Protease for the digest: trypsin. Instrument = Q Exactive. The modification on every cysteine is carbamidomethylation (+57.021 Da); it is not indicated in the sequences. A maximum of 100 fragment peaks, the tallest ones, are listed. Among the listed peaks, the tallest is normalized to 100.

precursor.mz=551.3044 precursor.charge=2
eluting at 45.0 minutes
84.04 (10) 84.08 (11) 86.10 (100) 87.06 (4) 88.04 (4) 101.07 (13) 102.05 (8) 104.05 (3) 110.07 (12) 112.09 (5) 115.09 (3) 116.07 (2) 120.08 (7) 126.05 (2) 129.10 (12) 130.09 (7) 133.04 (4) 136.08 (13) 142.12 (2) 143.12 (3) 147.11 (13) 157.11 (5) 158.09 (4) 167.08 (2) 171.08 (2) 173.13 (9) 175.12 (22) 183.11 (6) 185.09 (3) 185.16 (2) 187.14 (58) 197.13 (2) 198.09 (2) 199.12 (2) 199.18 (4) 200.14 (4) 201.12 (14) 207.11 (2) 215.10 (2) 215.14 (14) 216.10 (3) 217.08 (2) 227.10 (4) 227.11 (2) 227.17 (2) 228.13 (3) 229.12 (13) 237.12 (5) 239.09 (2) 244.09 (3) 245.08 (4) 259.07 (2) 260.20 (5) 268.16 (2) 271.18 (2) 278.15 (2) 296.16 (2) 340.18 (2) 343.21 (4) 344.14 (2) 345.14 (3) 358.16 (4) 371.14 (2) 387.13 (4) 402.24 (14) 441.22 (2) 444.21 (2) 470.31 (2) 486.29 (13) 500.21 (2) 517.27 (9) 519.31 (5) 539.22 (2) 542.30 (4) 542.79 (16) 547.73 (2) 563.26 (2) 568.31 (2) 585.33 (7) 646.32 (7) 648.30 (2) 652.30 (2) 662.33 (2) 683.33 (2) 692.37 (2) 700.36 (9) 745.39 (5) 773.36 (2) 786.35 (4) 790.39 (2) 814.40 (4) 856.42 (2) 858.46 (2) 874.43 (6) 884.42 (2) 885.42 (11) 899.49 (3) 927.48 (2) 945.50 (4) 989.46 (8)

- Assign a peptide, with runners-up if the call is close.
  RSLLDDNLR
Posterior probability: 99%
Next best: none

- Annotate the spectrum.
  imm. L/I at 86.10, imm. N at 87.06, imm. D at 88.04, imm. R-NH3 at 112.09, y1-H2O at 157.11, y1-NH3 at 158.09, y1 at 175.12, b2-NH3 at 227.11, y2-NH3 at 271.18, internal-LDD at 344.14, y3 at 402.24, b4 at 470.31, y4 at 517.27, p-H2O++ at 542.30, p-NH3++ at 542.79, b5-NH3 at 568.31, b5 at 585.33, b6-NH3 at 683.33, b6 at 700.36, y6 at 745.39, b7 at 814.40, y7 at 858.46, a8 at 899.49, b8 at 927.48, y8 at 945.50

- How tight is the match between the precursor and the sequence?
  From the calculated m/z, 551.3042, an error of +0.4 ppm follows.

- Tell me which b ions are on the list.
  b4, b5, b6, b7 and b8.

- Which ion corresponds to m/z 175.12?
  The peak at m/z 175.12 is assigned to y1, which represents the last residue (R), charge 1+.

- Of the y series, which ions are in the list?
  y1, y3, y4, y6, y7 and y8.